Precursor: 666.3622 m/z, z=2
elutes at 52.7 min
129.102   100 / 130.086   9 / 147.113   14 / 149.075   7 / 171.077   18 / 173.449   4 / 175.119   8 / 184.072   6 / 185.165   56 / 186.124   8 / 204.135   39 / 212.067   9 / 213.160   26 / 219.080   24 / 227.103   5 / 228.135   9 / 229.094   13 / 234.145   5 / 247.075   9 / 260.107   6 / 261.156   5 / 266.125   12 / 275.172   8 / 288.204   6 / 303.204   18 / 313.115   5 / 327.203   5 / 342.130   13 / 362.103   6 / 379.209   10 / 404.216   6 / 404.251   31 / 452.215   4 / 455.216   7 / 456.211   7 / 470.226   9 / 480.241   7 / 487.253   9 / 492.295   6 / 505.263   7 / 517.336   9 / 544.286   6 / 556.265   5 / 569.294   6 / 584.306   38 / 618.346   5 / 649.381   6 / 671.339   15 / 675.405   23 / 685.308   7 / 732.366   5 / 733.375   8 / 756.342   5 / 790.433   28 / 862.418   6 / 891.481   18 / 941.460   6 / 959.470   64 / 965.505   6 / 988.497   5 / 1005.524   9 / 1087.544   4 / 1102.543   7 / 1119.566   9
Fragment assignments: 129.102 = y1-H2O+, 130.086 = y1-NH3+, 147.113 = y1+, 185.165 = a2+, 186.124 = y2-H2O+, 204.135 = y2+, 213.160 = b2+, 303.204 = y3+, 327.203 = b3+, 404.251 = y4+, 517.336 = y5+, 675.405 = y7+, 790.433 = y8+, 891.481 = y9+, 988.497 = y10-NH3+, 1005.524 = y10+, 1102.543 = y11-NH3+, 1119.566 = y11+
Rank 1: VLNNTN(deam)GTITVGK, probability 99%
Mods: deamidation on N6 | Formula: C56H98N16O21 | Calculated monoisotopic mass: 1330.7092 Da | Bond coverage: 10 of 12 | Taxon: Fusobacterium nucleatum | Measured neutral mass: 1330.710 Da

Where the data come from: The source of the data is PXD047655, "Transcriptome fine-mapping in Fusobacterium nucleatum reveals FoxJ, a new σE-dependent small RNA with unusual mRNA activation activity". The sample was sourced from Fusobacterium nucleatum subsp. nucleatum ATCC 23726. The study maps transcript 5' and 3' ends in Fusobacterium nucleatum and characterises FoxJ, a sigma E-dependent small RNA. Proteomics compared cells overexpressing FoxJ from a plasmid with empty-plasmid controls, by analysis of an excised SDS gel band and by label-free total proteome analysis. Sample details: strain: ATCC 23726; material: cells; genome: NZ_CP028109.1. Proteolytic enzyme: trypsin. Fragmentation: HCD; instrument: Orbitrap Fusion.